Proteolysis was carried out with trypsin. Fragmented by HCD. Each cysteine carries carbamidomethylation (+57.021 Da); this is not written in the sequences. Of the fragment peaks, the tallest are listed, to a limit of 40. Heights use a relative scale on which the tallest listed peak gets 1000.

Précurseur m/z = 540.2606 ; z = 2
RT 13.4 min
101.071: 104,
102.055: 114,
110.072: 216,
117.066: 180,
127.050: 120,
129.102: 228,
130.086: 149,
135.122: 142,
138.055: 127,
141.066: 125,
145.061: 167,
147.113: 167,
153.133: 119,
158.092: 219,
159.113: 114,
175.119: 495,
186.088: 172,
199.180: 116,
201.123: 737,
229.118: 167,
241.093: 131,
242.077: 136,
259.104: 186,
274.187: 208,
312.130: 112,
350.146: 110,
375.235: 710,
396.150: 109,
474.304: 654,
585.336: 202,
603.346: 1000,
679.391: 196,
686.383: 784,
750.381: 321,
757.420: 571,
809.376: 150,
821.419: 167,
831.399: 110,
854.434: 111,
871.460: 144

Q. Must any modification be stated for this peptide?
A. Yes, it bears oxidation on M5.

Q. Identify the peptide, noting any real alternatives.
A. GSNAM[Oxidation]EVTVR (0.99)

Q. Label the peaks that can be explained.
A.
603.346 → y(5)
686.383 → y(6)-CH4SO
201.123 → VT internal
375.235 → y(3)
474.304 → y(4)
757.420 → y(7)-CH4SO
175.119 → y(1)
750.381 → y(6)
158.092 → y(1)-NH3
274.187 → y(2)
585.336 → y(5)-H2O
259.104 → b(3)
117.066 → a(2)
186.088 → NA internal
229.118 → EV internal
821.419 → y(7)
145.061 → b(2)
871.460 → y(8)-CH4SO
242.077 → b(3)-NH3
241.093 → b(3)-H2O
127.050 → b(2)-H2O
102.055 → imm E
312.130 → b(4)-H2O